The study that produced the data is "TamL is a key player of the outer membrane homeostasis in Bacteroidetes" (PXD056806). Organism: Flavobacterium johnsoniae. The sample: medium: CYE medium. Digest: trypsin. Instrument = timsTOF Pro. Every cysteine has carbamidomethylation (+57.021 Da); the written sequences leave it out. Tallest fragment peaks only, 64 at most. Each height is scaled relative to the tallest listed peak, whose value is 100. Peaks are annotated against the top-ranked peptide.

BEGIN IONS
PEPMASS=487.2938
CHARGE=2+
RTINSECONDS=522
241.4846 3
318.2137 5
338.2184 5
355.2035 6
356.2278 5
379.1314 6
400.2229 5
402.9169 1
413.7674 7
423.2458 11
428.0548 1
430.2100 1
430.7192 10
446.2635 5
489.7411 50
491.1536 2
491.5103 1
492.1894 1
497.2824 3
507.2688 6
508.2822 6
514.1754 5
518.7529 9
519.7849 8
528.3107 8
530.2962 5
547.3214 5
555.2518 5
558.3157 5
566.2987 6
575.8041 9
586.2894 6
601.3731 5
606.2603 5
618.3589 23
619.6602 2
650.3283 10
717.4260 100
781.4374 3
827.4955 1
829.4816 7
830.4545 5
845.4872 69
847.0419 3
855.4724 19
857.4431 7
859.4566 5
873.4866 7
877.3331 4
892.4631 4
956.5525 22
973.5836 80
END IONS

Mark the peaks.
338.2184: b3-H2O
356.2278: b3
423.2458: y8^2
446.2635: y4
528.3107: b5
530.2962: y5-NH3
547.3214: y5
618.3589: y6
717.4260: y7
845.4872: y8
973.5836: parent

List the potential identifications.
KQVATGITR (firm, 99%)

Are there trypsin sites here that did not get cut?
Missed cleavages: 1; C-terminal to K1.